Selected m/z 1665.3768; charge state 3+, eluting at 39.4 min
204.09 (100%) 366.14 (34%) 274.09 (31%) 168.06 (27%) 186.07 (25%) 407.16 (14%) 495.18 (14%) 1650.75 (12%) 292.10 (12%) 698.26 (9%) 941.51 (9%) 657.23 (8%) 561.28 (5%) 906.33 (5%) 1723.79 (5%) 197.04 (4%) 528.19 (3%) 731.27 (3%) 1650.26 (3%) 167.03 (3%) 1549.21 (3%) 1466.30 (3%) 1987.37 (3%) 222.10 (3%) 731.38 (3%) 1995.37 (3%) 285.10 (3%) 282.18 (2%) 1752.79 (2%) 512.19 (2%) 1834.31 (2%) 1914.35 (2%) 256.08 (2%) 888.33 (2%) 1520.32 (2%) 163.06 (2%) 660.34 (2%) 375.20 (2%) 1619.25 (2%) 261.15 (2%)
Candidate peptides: unassigned
Measured neutral mass: 4993.109 Da

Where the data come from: Protein digestion was performed with trypsin. The technique used to fragment the peptides was HCD.